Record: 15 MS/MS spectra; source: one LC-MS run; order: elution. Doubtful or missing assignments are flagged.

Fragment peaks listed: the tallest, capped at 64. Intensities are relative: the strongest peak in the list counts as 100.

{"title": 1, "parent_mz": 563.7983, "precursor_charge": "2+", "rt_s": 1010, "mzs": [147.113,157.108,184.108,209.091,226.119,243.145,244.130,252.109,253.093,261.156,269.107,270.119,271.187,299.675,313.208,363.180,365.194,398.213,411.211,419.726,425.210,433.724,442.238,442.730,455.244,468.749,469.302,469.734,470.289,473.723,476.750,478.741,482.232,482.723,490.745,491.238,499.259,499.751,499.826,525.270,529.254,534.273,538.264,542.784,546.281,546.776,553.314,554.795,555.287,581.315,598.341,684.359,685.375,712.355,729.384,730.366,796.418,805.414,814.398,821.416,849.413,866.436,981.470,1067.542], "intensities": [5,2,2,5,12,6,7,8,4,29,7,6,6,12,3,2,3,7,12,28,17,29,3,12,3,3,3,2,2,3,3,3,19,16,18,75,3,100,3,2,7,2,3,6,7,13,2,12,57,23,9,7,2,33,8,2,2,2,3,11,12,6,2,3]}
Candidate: RRGVEMHNK (99%)
Precursor mass error: -0.4 ppm | Backbone bonds with an ion: 6 of 8
Labelled peaks: y1 147.113 | y2-H2O 243.145 | y2-NH3 244.130 | internal HN 252.109 | y2 261.156 | internal MH 269.107 | b5(2+) 299.675 | b2 313.208 | b6(2+) 365.194 | y3 398.213 | b7-NH3(2+) 425.210 | b7(2+) 433.724 | internal RGVE 442.238 | b4 469.302 | y8-H2O(2+) 476.750 | b8-NH3(2+) 482.232 | b8(2+) 490.745 | y4 529.254 | precursor-H2O(2+) 554.795 | precursor-NH3(2+) 555.287 | b5-NH3 581.315 | b5 598.341 | b6-NH3 712.355 | b6 729.384 | y7 814.398 | b7-NH3 849.413 | b7 866.436

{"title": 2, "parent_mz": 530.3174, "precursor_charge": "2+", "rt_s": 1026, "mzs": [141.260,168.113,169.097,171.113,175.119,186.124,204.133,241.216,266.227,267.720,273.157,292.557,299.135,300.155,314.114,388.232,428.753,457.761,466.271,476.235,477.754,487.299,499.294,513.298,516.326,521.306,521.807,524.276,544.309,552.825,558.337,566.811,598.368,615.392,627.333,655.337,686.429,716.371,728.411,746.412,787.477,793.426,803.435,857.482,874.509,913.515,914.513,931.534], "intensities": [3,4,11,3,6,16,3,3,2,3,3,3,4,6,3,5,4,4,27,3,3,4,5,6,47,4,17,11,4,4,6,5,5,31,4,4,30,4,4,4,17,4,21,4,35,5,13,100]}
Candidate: KGSTAVGVRGK (99%)
Precursor mass error: +0.6 ppm | Backbone bonds with an ion: 8 of 10
Labelled peaks: b2-H2O 168.113 | b2-NH3 169.097 | internal AV 171.113 | b2 186.124 | y2 204.133 | b3 273.157 | b9(2+) 428.753 | y10-NH3(2+) 457.761 | y10(2+) 466.271 | y5-NH3 499.294 | y5 516.326 | precursor-H2O(2+) 521.306 | precursor-NH3(2+) 521.807 | b6 544.309 | y6-NH3 598.368 | y6 615.392 | y7 686.429 | y8 787.477 | y9-NH3 857.482 | y9 874.509 | b10 913.515 | y10-NH3 914.513 | y10 931.534

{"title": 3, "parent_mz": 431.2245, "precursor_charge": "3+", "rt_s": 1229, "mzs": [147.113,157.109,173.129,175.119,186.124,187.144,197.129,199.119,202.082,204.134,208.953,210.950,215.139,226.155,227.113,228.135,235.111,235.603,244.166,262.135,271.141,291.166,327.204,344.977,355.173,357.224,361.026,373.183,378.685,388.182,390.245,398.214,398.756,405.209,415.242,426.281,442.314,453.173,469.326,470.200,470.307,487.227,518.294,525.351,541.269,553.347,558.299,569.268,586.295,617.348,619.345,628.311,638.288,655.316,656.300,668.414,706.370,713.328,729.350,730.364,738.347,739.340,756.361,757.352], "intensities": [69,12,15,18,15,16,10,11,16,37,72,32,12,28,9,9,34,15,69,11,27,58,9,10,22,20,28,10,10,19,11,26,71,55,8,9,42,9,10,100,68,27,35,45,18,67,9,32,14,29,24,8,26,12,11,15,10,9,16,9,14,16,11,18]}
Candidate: QSRDVSTLNSGK (99%)
Precursor mass error: -0.9 ppm | Backbone bonds with an ion: 8 of 11
Labelled peaks: y1 147.113 | y2-H2O 186.124 | y2 204.134 | b4-H2O(2+) 235.111 | b4-NH3(2+) 235.603 | y3 291.166 | b3-NH3 355.173 | b7-H2O(2+) 378.685 | y4-NH3 388.182 | y4 405.209 | b4-NH3 470.200 | b4 487.227 | y5 518.294 | a5 558.299 | b5-NH3 569.268 | b5 586.295 | y6 619.345 | b6-H2O 655.316 | b6-NH3 656.300 | y7 706.370 | b7-H2O 756.361 | b7-NH3 757.352

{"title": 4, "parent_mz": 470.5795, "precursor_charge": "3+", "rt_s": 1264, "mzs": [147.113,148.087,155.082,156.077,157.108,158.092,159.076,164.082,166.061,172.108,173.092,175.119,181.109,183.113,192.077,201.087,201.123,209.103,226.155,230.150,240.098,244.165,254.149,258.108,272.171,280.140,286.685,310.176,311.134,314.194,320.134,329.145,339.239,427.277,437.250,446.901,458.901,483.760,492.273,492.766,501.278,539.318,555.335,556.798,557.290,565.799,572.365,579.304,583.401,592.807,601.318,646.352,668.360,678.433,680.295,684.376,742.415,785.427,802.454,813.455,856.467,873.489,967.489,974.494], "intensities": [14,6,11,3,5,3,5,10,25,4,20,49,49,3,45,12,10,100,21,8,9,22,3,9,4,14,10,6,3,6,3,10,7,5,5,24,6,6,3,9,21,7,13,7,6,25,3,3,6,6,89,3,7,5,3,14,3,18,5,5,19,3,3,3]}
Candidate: AHAEQATEQLRR (99%)
Precursor mass error: -0.3 ppm | Backbone bonds with an ion: 8 of 11
Labelled peaks: internal AT-H2O 155.082 | y1-H2O 157.108 | y1-NH3 158.092 | internal AT 173.092 | y1 175.119 | a2 181.109 | internal AE 201.087 | b2 209.103 | internal EQ-H2O 240.098 | internal EQ 258.108 | b3 280.140 | y4(2+) 286.685 | internal AEQ-H2O 311.134 | y2-NH3 314.194 | internal AEQ 329.145 | y3-NH3 427.277 | y7(2+) 437.250 | y11(3+) 446.901 | y8-H2O(2+) 492.273 | y8-NH3(2+) 492.766 | y8(2+) 501.278 | y4-NH3 555.335 | y9-H2O(2+) 556.798 | y9-NH3(2+) 557.290 | y9(2+) 565.799 | y4 572.365 | y10-NH3(2+) 592.807 | y10(2+) 601.318 | y5-NH3 684.376 | y6-NH3 785.427 | y6 802.454 | y7-NH3 856.467 | y7 873.489

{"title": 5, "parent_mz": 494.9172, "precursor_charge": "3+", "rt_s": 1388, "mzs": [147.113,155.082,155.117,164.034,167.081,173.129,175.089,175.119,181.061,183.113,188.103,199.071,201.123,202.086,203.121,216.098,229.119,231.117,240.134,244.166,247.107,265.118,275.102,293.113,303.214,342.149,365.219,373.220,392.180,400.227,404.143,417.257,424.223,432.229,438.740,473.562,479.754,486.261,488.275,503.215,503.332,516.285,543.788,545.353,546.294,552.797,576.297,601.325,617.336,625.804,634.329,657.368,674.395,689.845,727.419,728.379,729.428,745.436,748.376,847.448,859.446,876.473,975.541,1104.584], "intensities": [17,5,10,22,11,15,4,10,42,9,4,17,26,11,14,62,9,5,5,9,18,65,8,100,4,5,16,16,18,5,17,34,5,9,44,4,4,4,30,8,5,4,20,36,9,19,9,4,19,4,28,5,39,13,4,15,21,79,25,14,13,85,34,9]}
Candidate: SQYEVMAEKNRK (99%)
Precursor mass error: +0.1 ppm | Backbone bonds with an ion: 10 of 11
Labelled peaks: y1 147.113 | a2 188.103 | b2-NH3 199.071 | internal EV-CO 201.123 | internal VM-CO 203.121 | b2 216.098 | internal EV 229.119 | internal VM 231.117 | internal YE-CO 265.118 | internal YE-H2O 275.102 | internal YE 293.113 | y2 303.214 | y6(2+) 373.220 | internal YEV 392.180 | y3-NH3 400.227 | y3 417.257 | y7(2+) 438.740 | y8(2+) 488.275 | y9-H2O(2+) 543.788 | y4 545.353 | y9(2+) 552.797 | y10(2+) 634.329 | y5-NH3 657.368 | y5 674.395 | y11-NH3(2+) 689.845 | y6-H2O 727.419 | y6 745.436 | y7-NH3 859.446 | y7 876.473 | y8 975.541 | y9 1104.584

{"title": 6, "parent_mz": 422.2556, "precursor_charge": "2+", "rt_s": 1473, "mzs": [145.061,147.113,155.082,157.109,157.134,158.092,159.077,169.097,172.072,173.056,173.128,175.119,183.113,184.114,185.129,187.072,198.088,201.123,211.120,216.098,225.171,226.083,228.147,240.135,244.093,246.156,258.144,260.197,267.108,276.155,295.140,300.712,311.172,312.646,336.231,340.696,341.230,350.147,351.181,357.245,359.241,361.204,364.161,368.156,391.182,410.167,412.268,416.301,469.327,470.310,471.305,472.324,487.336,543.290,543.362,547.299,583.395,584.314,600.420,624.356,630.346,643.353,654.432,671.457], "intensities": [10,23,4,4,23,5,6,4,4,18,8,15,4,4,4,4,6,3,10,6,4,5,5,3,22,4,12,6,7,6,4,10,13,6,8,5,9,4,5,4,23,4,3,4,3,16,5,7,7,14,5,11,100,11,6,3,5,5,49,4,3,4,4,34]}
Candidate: GDAIARLK (99%)
Precursor mass error: -0.9 ppm | Backbone bonds with an ion: 6 of 7
Labelled peaks: a2 145.061 | y1 147.113 | internal AI-CO 157.134 | internal DA-CO 159.077 | b2 173.056 | internal AI 185.129 | internal DA 187.072 | a3 216.098 | b3-H2O 226.083 | internal AR 228.147 | b3 244.093 | y2 260.197 | y5(2+) 300.712 | y6(2+) 336.231 | internal IAR 341.230 | internal AIAR 412.268 | y3 416.301 | y4-H2O 469.327 | y4-NH3 470.310 | y4 487.336 | y5-NH3 583.395 | b6 584.314 | y5 600.420 | y6-NH3 654.432 | y6 671.457

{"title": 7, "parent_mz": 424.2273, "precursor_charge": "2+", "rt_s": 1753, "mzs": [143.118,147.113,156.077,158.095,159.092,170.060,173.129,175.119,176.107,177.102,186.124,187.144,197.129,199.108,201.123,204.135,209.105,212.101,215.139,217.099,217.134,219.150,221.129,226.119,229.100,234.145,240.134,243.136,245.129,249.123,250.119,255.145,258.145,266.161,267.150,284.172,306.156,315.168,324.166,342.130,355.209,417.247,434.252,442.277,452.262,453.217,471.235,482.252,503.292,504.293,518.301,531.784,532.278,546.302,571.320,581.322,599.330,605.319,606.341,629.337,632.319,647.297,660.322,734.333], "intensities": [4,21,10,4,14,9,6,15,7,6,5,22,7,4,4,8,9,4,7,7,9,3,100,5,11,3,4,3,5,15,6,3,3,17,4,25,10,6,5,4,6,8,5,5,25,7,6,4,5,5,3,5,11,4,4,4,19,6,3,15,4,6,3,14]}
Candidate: TFFPAHK (99%)
Precursor mass error: +1.4 ppm | Backbone bonds with an ion: 5 of 6
Labelled peaks: y1 147.113 | a2 221.129 | b2 249.123 | y2-H2O 266.161 | y2 284.172 | internal PAH 306.156 | y3 355.209 | y4-H2O 434.252 | y4 452.262 | y5 599.330

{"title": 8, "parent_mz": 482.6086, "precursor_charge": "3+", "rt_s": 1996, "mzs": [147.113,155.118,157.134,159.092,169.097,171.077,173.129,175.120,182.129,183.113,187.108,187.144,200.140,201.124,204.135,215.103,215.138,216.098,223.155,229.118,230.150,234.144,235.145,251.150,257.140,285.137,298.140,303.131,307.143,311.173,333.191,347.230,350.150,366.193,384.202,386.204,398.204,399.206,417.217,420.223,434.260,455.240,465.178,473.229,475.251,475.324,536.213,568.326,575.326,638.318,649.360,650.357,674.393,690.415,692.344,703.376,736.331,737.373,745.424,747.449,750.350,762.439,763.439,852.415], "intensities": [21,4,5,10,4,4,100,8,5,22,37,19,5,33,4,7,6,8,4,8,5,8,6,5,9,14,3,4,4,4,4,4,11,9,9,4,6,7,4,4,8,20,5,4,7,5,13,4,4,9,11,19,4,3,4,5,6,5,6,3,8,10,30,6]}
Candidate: HFVALSTNTTKVK (99%)
Precursor mass error: +0.1 ppm | Backbone bonds with an ion: 7 of 12
Labelled peaks: y1 147.113 | a2 257.140 | b2 285.137 | b3-H2O 366.193 | b3 384.202 | b4 455.240 | y4 475.324 | b5 568.326 | b12(2+) 650.357 | y6 690.415

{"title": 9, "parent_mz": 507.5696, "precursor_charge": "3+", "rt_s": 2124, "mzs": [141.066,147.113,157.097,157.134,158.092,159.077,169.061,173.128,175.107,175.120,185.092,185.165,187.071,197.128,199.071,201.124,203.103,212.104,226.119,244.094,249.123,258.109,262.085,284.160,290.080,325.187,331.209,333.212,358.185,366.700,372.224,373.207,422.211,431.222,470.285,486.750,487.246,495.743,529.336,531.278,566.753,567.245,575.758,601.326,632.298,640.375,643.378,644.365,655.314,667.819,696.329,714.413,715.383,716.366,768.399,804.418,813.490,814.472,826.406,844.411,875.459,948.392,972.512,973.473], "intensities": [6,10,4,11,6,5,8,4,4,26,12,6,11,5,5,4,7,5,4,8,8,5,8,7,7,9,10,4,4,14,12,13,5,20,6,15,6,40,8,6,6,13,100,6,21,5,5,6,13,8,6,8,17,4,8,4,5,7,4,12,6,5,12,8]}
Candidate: EGALC(+57.02)EENMRGVR (99%)
Precursor mass error: -0.1 ppm | Backbone bonds with an ion: 9 of 12
Labelled peaks: internal GV 157.097 | y1-NH3 158.092 | a2 159.077 | b2-H2O 169.061 | y1 175.120 | b2 187.071 | internal EN 244.094 | b3 258.109 | internal C(+57.02)E-CO 262.085 | internal C(+57.02)E 290.080 | y3 331.209 | y6-NH3(2+) 358.185 | y6(2+) 366.700 | y7(2+) 431.222 | y4-NH3 470.285 | y8(2+) 495.743 | y9-H2O(2+) 566.753 | y9-NH3(2+) 567.245 | y9(2+) 575.758 | y5-NH3 601.326 | y10(2+) 632.298 | y11(2+) 667.819 | y12(2+) 696.329 | y7-NH3 844.411

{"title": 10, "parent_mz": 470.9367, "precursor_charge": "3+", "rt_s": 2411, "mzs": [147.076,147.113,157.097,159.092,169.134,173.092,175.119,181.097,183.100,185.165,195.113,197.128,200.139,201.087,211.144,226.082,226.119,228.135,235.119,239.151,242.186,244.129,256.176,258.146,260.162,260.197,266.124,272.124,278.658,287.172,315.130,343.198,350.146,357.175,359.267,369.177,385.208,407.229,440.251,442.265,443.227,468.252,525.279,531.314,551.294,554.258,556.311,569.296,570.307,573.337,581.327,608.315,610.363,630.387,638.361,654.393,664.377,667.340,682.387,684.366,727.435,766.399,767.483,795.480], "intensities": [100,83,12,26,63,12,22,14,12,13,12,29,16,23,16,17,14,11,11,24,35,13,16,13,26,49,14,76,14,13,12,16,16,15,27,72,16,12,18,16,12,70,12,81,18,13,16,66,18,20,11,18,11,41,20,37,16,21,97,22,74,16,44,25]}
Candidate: LKAENQPVGDVLK (99%)
Precursor mass error: +0.3 ppm | Backbone bonds with an ion: 9 of 12
Labelled peaks: y1 147.113 | b2 242.186 | y2 260.197 | internal VGD 272.124 | b5(2+) 278.658 | internal AEN 315.130 | y3 359.267 | internal PVGD 369.177 | internal GDVL 385.208 | b4 442.265 | internal KAEN 443.227 | y5 531.314 | b5 556.311 | internal PVGDVL 581.327 | y6 630.387 | b6-NH3 667.340 | b6 684.366 | y7 727.435

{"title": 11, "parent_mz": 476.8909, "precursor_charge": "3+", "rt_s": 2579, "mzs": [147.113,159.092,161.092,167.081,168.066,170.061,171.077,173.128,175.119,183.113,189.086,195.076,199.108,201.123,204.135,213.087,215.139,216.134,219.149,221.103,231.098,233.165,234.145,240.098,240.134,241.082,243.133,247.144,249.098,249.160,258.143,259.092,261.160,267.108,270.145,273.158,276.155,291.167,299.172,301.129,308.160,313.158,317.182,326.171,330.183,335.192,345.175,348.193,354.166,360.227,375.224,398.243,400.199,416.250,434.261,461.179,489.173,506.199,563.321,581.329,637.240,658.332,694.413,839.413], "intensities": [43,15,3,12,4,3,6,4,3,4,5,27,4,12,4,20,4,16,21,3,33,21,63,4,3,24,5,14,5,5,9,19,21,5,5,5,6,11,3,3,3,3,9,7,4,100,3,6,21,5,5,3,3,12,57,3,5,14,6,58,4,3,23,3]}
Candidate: EQEHMVNWVEK (90%)
Precursor mass error: +0.4 ppm | Backbone bonds with an ion: 3 of 10
Labelled peaks: y1 147.113 | imm(W) 159.092 | b2-H2O 240.098 | b2-NH3 241.082 | y2-H2O 258.143 | y2 276.155 | y3 375.224 | b4-H2O 506.199 | b5-H2O 637.240 | y5-NH3 658.332
Another precursor seems to contribute: EELFVTSK/2 at m/z 476.75, with y2 234.145 | b2 259.092 | y3 335.192 | y4 434.261 | y5 581.329 | y6 694.413

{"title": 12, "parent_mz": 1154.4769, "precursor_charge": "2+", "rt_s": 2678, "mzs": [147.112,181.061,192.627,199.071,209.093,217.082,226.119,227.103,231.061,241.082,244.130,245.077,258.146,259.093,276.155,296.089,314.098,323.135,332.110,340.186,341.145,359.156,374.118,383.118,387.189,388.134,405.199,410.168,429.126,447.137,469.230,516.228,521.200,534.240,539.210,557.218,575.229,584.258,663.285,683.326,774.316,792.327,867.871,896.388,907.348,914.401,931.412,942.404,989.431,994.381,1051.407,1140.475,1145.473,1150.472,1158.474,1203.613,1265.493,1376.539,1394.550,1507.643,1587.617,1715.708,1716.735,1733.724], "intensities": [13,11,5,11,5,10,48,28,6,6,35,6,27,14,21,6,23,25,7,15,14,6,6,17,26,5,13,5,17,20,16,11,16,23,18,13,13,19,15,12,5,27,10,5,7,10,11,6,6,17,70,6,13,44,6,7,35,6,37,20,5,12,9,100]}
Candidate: ESDDKPEIEDVGSDEEEEEK (99%)
Precursor mass error: -0.2 ppm | Backbone bonds with an ion: 17 of 19
Labelled peaks: y1 147.112 | b2-H2O 199.071 | internal PE-H2O 209.093 | b2 217.082 | internal PE 227.103 | internal DD 231.061 | internal EE-H2O 241.082 | internal DK 244.130 | internal ED 245.077 | y2-H2O 258.146 | internal EE 259.093 | y2 276.155 | b3-H2O 314.098 | b3 332.110 | internal PEI 340.186 | internal DDK 359.156 | internal DEE 374.118 | y3-H2O 387.189 | internal EEE 388.134 | y3 405.199 | b4-H2O 429.126 | b4 447.137 | internal PEIE 469.230 | y4-H2O 516.228 | y4 534.240 | b5-H2O 557.218 | b5 575.229 | internal PEIED 584.258 | y5 663.285 | internal PEIEDV 683.326 | y6-H2O 774.316 | y6 792.327 | b8-H2O 896.388 | y7 907.348 | b8 914.401 | y16(2+) 931.412 | y8 994.381 | y9 1051.407 | b10-H2O 1140.475 | precursor-H2O(2+) 1145.473 | y10 1150.472 | b10 1158.474 | y11 1265.493 | y12-H2O 1376.539 | y12 1394.550 | y13 1507.643 | y15-H2O 1715.708 | y15 1733.724

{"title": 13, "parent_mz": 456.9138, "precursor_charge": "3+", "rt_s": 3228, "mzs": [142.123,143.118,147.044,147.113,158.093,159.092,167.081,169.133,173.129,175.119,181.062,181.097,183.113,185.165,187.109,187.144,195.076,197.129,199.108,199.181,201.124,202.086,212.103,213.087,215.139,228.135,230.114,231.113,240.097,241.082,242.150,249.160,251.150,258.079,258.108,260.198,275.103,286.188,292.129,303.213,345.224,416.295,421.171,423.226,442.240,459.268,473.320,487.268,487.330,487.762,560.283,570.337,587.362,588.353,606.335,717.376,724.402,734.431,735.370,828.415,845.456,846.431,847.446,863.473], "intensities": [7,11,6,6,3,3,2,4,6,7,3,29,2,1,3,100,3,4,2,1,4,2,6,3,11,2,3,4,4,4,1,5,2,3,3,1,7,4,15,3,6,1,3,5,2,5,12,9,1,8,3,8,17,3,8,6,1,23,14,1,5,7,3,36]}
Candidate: TLYQEFNGLRK (99%)
Precursor mass error: -0.1 ppm | Backbone bonds with an ion: 8 of 10
Labelled peaks: y1 147.113 | a2 187.144 | b2-H2O 197.129 | b2 215.139 | internal QE-CO 230.114 | internal QE-H2O 240.097 | internal QE 258.108 | y2-NH3 286.188 | internal YQ 292.129 | y2 303.213 | y3 416.295 | internal YQE 421.171 | y4 473.320 | y8-H2O(2+) 487.268 | y5-NH3 570.337 | y5 587.362 | y6 734.431 | y7-H2O 845.456 | y7 863.473

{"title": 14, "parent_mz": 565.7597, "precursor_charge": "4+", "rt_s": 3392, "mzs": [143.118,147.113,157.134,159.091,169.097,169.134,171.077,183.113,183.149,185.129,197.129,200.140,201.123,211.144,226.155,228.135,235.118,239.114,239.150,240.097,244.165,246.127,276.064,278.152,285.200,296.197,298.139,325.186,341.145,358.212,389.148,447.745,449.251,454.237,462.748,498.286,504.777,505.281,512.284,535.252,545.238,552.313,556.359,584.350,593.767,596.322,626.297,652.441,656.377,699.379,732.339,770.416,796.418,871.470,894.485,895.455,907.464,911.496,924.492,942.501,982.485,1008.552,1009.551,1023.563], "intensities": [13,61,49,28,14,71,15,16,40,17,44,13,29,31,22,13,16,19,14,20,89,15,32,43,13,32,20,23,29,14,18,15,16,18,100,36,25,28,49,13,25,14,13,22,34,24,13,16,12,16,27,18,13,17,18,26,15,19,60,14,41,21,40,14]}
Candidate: M(+15.99)TGSGIYAPDSPRAFHYDMK (60%)
Labelled peaks: y1 147.113 | y2 278.152 | b6-H2O 545.238 | y10(2+) 626.297 | y12(2+) 732.339

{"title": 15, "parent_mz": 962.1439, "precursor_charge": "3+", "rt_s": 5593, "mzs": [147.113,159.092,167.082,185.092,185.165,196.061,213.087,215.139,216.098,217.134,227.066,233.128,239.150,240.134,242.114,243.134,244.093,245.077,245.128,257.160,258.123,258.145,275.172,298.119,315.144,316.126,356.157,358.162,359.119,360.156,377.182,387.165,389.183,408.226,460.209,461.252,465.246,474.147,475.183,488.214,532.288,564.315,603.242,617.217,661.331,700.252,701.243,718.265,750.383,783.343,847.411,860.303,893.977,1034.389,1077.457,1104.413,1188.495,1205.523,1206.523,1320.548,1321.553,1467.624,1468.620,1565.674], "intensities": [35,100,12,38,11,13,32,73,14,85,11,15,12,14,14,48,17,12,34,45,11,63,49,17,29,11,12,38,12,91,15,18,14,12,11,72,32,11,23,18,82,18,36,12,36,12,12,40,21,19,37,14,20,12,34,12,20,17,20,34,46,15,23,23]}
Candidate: ASNTAEVYFDGVRVPSDNVLGEVGGGFK (90%)
Precursor mass error: +2.1 ppm | Backbone bonds with an ion: 7 of 27
Labelled peaks: y1 147.113 | y5(2+) 233.128 | a3 245.128 | b4-H2O 356.157 | y4 408.226 | y5 465.246 | y6 564.315 | y8 750.383 | b16(2+) 847.411 | y18(2+) 893.977

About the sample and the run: The biological material was derived from Equus caballus. Plasma lysed in Na2CO3 with inhibitors, sonicated, urea/thiourea denatured, reduced (DTT), alkylated (iodoacetamide), Lys-C/trypsin digested, lipids precipitated with formic acid, desalted; processed in batches of 12; LC-MS/MS on Orbitrap (Exactive Plus / Exploris 480). Enzyme: trypsin. MS/MS fragmentation: HCD.